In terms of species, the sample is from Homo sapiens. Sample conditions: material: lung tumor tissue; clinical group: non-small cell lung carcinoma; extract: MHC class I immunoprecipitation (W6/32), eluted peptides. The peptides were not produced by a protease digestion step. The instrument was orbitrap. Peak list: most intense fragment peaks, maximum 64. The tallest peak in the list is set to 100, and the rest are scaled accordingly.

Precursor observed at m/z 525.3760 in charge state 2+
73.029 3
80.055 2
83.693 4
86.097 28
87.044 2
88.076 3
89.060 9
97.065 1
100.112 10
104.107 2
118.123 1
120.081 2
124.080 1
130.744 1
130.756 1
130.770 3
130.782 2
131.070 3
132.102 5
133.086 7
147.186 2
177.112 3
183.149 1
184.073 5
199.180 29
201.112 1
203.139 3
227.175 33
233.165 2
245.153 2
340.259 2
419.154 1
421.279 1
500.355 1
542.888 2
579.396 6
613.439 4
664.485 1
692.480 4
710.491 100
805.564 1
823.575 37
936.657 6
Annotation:
y1 +L: 132.10
y4 +RVL: 500.36
y5 +I: 613.44
y6 +P: 710.49
y7 +L: 823.58
y8 +L: 936.66
b2 +IL: 227.18
b3 +L: 340.26
b7: 805.56
a2: 199.18
int PIRVL: 579.40
imm L/I: 86.10
Top candidate: ILLPIRVLL (75%); IILLPIRVL (5%); LLLLPRVLL (5%)
More than one sequence is compatible with the scan.
Measured neutral mass: 1048.737 Da